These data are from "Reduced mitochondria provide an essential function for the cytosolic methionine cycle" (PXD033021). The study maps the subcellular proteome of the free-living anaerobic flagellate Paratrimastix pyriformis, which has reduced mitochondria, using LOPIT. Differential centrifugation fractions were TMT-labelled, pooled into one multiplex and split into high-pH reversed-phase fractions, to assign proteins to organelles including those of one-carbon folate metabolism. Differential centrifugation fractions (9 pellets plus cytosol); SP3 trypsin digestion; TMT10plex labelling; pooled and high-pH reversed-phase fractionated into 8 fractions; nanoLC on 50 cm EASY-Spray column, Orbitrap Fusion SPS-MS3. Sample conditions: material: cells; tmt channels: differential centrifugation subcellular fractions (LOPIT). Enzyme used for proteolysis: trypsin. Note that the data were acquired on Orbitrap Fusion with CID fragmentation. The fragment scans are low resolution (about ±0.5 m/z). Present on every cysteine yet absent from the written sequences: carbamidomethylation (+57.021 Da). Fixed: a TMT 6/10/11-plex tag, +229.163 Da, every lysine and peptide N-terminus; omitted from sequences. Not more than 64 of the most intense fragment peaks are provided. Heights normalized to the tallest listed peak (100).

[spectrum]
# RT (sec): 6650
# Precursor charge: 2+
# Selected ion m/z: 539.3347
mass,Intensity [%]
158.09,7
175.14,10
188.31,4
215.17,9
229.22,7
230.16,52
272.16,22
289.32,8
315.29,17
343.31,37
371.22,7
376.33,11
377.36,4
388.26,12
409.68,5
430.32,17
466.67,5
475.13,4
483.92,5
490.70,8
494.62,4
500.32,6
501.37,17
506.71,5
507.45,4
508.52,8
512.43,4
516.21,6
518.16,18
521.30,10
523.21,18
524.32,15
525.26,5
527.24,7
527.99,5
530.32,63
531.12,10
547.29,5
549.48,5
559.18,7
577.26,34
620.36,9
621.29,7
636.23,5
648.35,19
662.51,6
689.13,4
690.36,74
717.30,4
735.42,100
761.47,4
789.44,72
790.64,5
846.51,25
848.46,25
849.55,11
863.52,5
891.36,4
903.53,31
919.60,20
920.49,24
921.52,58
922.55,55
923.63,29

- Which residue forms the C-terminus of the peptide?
  Arginine, written R.

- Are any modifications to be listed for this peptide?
  No, there is none to report.

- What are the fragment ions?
  175.14 is y1 | 388.26 is y4 | 501.37 is y5 | 648.35 is y6 | 735.42 is y7 | 343.31 is b1 | 430.32 is b2 | 577.26 is b3 | 690.36 is b4 | 789.44 is b5 | 846.51 is b6 | 903.53 is b7 | 158.09 is y1-NH3 | 215.17 is y2-NH3 | 272.16 is y3-NH3 | 371.22 is y4-NH3 | 717.30 is y7-H2O | 315.29 is a1 | 549.48 is a3 | 761.47 is a5 | 530.32 is parent-H2O++ | 790.64 is b5 isotope

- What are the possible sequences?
  LSFLVGGR [99%]